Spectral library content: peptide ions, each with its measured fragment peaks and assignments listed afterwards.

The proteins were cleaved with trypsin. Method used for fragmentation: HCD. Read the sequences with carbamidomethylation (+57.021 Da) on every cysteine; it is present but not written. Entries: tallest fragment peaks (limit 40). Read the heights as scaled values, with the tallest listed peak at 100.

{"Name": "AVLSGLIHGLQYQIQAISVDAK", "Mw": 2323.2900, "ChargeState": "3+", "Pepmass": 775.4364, "mz": [143.118, 147.113, 171.113, 201.123, 218.150, 242.149, 284.196, 292.129, 302.132, 313.187, 333.176, 371.228, 432.244, 508.287, 519.277, 561.268, 632.362, 703.397, 791.479, 806.452, 814.430, 831.457, 835.949, 919.537, 944.541, 961.582, 969.512, 1013.537, 1021.055, 1072.607, 1077.603, 1078.097, 1089.638, 1097.578, 1098.572, 1210.665, 1235.649, 1252.702, 1380.767, 1533.845], "i": [100, 18, 92, 23, 47, 17, 22, 30, 15, 18, 43, 18, 21, 16, 90, 23, 48, 74, 25, 24, 39, 62, 22, 32, 64, 22, 17, 26, 22, 18, 16, 33, 54, 17, 18, 28, 21, 20, 25, 18], "assignment": ["a2", "y1", "b2", "y2-17", "y2", "int. LQ", "b3", "int. QY", "int. SVD", "int. IQA", "y3", "b4", "y4", "", "y5", "", "y6", "y7", "b8", "", "y8-17", "y8", "y15^2+", "", "y9", "b10", "", "", "y19^2+", "y10", "y20^2+", "y20^2+ 13C", "b11", "", "", "", "y11", "b12", "b13", ""]}
Est. probability: 99%

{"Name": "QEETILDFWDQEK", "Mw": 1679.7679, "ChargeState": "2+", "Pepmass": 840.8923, "mz": [147.113, 159.092, 167.082, 187.144, 195.077, 212.103, 213.087, 230.113, 240.098, 241.082, 258.108, 258.146, 276.156, 369.139, 370.123, 386.204, 387.149, 387.191, 404.214, 435.152, 449.182, 452.177, 453.161, 470.188, 471.173, 519.241, 538.253, 566.247, 583.271, 696.357, 705.320, 811.381, 831.886, 852.389, 958.450, 967.416, 1080.500, 1193.583, 1294.639, 1423.668], "i": [11, 14, 10, 11, 14, 16, 27, 22, 28, 41, 28, 12, 10, 17, 18, 12, 11, 25, 23, 12, 9, 16, 64, 27, 42, 44, 16, 22, 15, 10, 30, 17, 25, 53, 12, 62, 100, 26, 25, 23], "assignment": ["y1", "W immonium", "", "", "", "", "", "a2", "b2-18", "b2-17", "b2", "y2-18", "y2", "b3-18", "b3-17", "y3-18", "b3", "y3-17", "y3", "", "int. DFW", "", "", "b4-18", "b4-17", "y4", "", "", "b5-18", "b6-18", "y5", "b7-18", "precursor-18^2+", "y6", "b8-18", "y7", "y8", "y9", "y10", "y11"]}
Est. probability: 99%

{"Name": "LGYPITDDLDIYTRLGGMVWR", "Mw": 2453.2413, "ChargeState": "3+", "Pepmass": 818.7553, "mz": [159.092, 171.113, 175.119, 183.149, 211.144, 261.124, 312.191, 332.108, 334.176, 403.234, 427.219, 431.228, 542.250, 619.828, 676.368, 676.869, 701.696, 705.348, 707.697, 708.032, 733.882, 734.386, 762.058, 770.353, 790.424, 847.936, 905.451, 905.952, 933.951, 934.969, 946.971, 955.974, 1012.518, 1052.534, 1058.556, 1061.044, 1061.544, 1171.083, 1171.586, 1221.623], "i": [4, 5, 9, 47, 16, 4, 5, 4, 5, 3, 3, 3, 4, 5, 26, 26, 5, 5, 16, 26, 8, 8, 3, 4, 23, 23, 23, 28, 3, 3, 4, 94, 32, 4, 3, 68, 100, 6, 10, 5], "assignment": ["W immonium", "b2", "y1", "int. PI-28", "int. PI", "int. YP", "int. PIT", "int. TDD", "b3", "a4", "int. PITD", "b4", "", "y10^2+", "y11^2+", "y11^2+ 13C", "", "y6", "y18^3+", "y18^3+ 13C", "y12^2+", "y12^2+ 13C", "", "", "y13^2+", "y14^2+", "y15^2+", "y15^2+ 13C", "", "", "y16-18^2+", "y16^2+", "y17^2+", "y18-17^2+", "y9-17", "y18^2+", "y18^2+ 13C", "y20^2+", "y20^2+ 13C", "y10-17"]}
Est. probability: 99%

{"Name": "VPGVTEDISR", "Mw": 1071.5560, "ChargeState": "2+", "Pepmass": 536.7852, "mz": [147.112, 155.070, 155.081, 169.133, 175.119, 197.128, 201.123, 226.154, 233.092, 245.124, 254.150, 258.144, 299.062, 325.221, 331.786, 337.188, 346.123, 353.219, 355.199, 372.152, 375.235, 423.246, 431.210, 478.244, 487.179, 487.250, 490.261, 511.329, 599.272, 619.305, 632.343, 702.343, 720.350, 733.854, 776.398, 819.414, 858.427, 876.441, 907.458, 973.498], "i": [3, 2, 36, 12, 8, 8, 2, 8, 2, 2, 28, 2, 8, 11, 1, 3, 5, 2, 3, 1, 21, 2, 2, 6, 3, 100, 16, 2, 2, 22, 2, 3, 78, 1, 2, 24, 2, 94, 3, 23], "assignment": ["", "", "int. PG", "a2", "y1", "b2", "int. VT", "a3", "", "y2-17", "b3", "int. GVT", "", "a4", "", "", "int. TED", "b4", "int. PGVT", "", "y3", "", "", "y9-18^2+", "", "y9^2+", "y4", "", "", "y5", "", "y6-18", "y6", "", "", "y7", "y8-18", "y8", "", "y9"]}
Est. probability: 99%

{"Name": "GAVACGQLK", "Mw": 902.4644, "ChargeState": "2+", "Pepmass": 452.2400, "mz": [143.118, 147.113, 159.077, 159.113, 171.113, 183.113, 186.087, 207.113, 228.134, 232.075, 248.161, 258.146, 260.197, 289.096, 299.172, 306.124, 346.118, 358.677, 400.176, 400.674, 417.157, 422.187, 428.250, 430.191, 431.203, 434.225, 445.277, 459.205, 502.243, 530.242, 535.272, 577.309, 588.283, 605.308, 641.302, 648.356, 676.345, 716.350, 775.415, 791.412], "i": [12, 10, 4, 10, 9, 12, 6, 4, 24, 12, 6, 5, 10, 5, 5, 7, 17, 9, 6, 6, 9, 5, 2, 5, 2, 2, 26, 4, 2, 5, 11, 3, 5, 55, 2, 13, 100, 6, 17, 3], "assignment": ["int. AV-28", "y1", "", "", "int. AV", "", "int. GQ", "", "b3", "int. AC", "", "", "y2", "int. ACG", "b4", "", "int. CGQ", "", "", "", "int. ACGQ", "", "y4-17", "", "", "", "y4", "b5", "", "", "", "", "y5-17", "y5", "", "", "y6", "", "y7", ""]}
Est. probability: 99%